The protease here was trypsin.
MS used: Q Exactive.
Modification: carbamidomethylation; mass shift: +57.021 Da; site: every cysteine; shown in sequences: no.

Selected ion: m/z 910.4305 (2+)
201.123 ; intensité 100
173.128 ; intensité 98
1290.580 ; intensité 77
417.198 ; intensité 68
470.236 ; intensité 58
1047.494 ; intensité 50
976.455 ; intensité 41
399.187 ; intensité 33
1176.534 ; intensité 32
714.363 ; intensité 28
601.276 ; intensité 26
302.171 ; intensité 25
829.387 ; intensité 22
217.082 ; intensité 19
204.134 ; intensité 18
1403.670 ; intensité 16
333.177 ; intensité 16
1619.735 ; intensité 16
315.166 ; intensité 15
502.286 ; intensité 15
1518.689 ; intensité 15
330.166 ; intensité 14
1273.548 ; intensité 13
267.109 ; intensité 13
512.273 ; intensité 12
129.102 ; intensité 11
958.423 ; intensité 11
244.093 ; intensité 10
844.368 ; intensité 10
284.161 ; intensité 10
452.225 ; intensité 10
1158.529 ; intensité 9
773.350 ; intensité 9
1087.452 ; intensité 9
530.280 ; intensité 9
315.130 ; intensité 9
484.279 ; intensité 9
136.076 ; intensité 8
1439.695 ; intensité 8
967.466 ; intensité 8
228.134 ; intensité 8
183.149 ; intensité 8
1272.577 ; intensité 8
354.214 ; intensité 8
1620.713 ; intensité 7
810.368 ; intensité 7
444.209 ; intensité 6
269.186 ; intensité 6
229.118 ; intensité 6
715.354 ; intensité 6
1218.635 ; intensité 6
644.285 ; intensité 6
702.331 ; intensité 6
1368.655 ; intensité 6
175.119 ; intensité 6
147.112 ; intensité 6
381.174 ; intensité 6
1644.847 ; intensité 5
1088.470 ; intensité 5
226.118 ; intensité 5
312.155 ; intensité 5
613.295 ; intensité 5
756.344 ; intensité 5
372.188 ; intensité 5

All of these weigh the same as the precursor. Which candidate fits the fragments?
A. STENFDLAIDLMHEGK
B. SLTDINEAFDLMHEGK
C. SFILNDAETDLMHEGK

Pick B, SLTDINEAFDLMHEGK.

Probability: 0.99
Fragment matches: b2 (201.123), a2 (173.128), y11 (1290.580), b4 (417.198), y4 (470.236), y9 (1047.494), y8 (976.455), b4-H2O (399.187), y10 (1176.534), y6 (714.363), y5 (601.276), b3 (302.171), y7 (829.387), internal TD (217.082), y2 (204.134), y12 (1403.670), y3 (333.177), y14 (1619.735), y3-H2O (315.166), a5 (502.286), y13 (1518.689), internal LTD (330.166), y11-NH3 (1273.548), internal HE (267.109), b5-H2O (512.273), y1-H2O (129.102), internal NE (244.093), b3-H2O (284.161), y4-H2O (452.225), y10-H2O (1158.529), b5 (530.280), internal NEA (315.130), internal IN (228.134), y11-H2O (1272.577), y14(2+) (810.368), internal TDIN (444.209), internal DI (229.118), y12(2+) (702.331), y1 (147.112), internal LTD-H2O (312.155), b7-NH3 (756.344)
Probably mixed in: GPAGVAGAATTPEWGFGFK, 2+, precursor 910.95. Ions: b3 (226.118), y8 (967.466), y13 (1368.655), y14 (1439.695)